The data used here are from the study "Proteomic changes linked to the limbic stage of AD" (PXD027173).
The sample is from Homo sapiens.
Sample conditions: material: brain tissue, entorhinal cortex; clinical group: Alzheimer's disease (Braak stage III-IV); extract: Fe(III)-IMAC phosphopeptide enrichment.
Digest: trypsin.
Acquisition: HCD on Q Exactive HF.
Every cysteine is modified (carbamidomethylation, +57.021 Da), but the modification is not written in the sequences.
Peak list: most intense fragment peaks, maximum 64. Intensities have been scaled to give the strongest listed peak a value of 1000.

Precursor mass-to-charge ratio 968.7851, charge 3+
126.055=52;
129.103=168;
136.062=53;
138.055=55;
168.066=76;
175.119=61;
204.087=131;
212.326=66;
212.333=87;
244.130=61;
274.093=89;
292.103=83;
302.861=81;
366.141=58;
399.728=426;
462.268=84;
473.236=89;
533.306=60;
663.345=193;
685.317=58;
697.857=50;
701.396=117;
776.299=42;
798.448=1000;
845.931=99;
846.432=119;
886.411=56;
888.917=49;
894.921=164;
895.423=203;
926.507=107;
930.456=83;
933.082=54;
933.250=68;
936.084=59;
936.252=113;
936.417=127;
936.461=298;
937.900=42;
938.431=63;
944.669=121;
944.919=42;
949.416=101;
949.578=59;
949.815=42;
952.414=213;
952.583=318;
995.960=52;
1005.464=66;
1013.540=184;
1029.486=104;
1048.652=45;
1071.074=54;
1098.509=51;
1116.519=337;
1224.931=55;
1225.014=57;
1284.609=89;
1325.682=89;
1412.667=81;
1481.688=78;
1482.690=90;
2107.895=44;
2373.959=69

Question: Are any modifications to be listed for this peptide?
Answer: Yes, namely phosphorylation on S15.

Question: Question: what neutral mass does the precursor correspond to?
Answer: 2903.333 Da. Working: subtract the proton mass 1.00728 from the m/z, then multiply by 3.

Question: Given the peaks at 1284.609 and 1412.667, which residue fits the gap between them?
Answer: The residue mass of glutamine (Q) is 128.059, which matches the gap of 128.058.

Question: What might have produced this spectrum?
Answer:
1. TKDQPDGSSLSPAQS(ph)PSQSQPPAASSLR (99%)

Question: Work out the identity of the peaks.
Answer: 175.119 = y1; 244.130 = internal KD; 399.728 = y8++; 462.268 = y4; 473.236 = b4; 533.306 = y5; 663.345 = y13++; 685.317 = b6; 697.857 = y14-H3PO4++; 701.396 = y7; 798.448 = y8; 845.931 = y17-H3PO4++; 846.432 = y17-H3PO4++ isotope; 886.411 = y17-NH3++; 894.921 = y17++; 895.423 = y17++ isotope; 926.507 = y9; 937.900 = b18-NH3++; 938.431 = y18++; 1013.540 = y10; 1029.486 = b10; 1098.509 = b11-H2O; 1116.519 = b11; 1284.609 = b13; 1325.682 = y13; 1412.667 = b14; 1481.688 = b15-H3PO4; 1482.690 = b15-H3PO4 isotope

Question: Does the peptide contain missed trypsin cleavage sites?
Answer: The missed-cleavage count is 1, with no cut after K2.

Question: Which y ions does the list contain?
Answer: y1, y4, y5, y7, y8, y9, y10, y13, y17 and y18.